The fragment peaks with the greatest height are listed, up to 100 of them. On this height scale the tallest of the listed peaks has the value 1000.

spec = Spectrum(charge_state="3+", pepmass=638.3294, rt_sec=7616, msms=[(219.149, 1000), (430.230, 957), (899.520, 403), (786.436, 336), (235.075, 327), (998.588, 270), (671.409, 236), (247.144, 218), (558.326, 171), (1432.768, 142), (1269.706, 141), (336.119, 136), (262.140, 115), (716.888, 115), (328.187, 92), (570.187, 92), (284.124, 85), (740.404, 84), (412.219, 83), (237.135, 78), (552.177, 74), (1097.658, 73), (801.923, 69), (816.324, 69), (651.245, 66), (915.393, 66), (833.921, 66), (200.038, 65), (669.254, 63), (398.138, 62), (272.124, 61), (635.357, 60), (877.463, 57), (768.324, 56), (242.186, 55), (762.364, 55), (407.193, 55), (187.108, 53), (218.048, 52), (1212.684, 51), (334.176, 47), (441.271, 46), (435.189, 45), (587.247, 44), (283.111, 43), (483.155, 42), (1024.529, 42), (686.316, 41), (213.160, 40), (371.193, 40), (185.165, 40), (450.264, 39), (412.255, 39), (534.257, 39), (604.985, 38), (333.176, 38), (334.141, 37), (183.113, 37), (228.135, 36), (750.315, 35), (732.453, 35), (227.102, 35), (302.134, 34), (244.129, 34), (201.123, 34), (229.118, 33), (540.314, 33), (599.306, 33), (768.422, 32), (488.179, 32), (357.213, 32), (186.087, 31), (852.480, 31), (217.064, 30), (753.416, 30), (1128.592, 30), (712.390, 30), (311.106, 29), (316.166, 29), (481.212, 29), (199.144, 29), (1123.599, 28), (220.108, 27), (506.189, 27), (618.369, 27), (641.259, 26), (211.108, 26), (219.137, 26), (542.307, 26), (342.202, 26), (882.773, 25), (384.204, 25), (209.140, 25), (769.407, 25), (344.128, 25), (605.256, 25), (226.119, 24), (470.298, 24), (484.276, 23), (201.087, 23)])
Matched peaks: {"262.140": "y2 +DK", "333.176": "y3 +A", "430.230": "y4 +P", "558.326": "y5 +K", "671.409": "y6 +L", "786.436": "y7 +D", "899.520": "y8 +L", "450.264": "y8^2+", "998.588": "y9 +V", "1097.658": "y10 +V", "1212.684": "y11 +D", "1269.706": "y12 +G", "635.357": "y12^2+", "1432.768": "y13 +Y", "716.888": "y13^2+", "833.921": "y15^2+ +SM[+15.9949]", "247.144": "b2 +FV", "334.176": "b3 +S", "481.212": "b4 +M[+15.9949]", "816.324": "b7 +YGD", "915.393": "b8 +V", "244.129": "y2-H2O", "412.219": "y4-H2O", "540.314": "y5-H2O", "768.422": "y7-H2O", "769.407": "y7-NH3", "801.923": "y15-CH4SO^2+", "316.166": "b3-H2O", "219.149": "a2", "185.165": "internal VL-CO", "187.108": "internal VS", "199.144": "internal VV", "201.123": "internal LD-CO", "213.160": "internal VL", "217.064": "internal SM[+15.9949]-H2O", "229.118": "internal LD", "235.075": "internal SM[+15.9949]", "242.186": "internal LK", "272.124": "internal GDV", "283.111": "internal M[+15.9949]Y-CO", "284.124": "internal PAD", "311.106": "internal M[+15.9949]Y", "328.187": "internal VLD", "334.141": "internal VSM[+15.9949]", "336.119": "internal YGD", "342.202": "internal LDL", "357.213": "internal DLK", "371.193": "internal GDVV", "398.138": "internal SM[+15.9949]Y", "435.189": "internal YGDV", "441.271": "internal VLDL", "470.298": "internal LDLK", "483.155": "internal M[+15.9949]YGD"}
Proposed sequence: FVSM[+15.9949]YGDVVLDLKPADK (prob. 99%)
PTMs: oxidation on M4 | Calculated monoisotopic mass: 1911.9652 Da | Precursor error: +0.6 ppm | Bond coverage: 14 of 16 | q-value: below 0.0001 | Measured neutral mass: 1911.966 Da | Order not shown by the fragments: F1-V2, D16-K17

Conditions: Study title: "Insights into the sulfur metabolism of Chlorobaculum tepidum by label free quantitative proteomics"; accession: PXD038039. The sample derives from Chlorobaculum tepidum TLS. Sample conditions: material: whole cell lysate; time: 20 hours post incubation. The digesting enzyme was trypsin. The fragmentation method was HCD.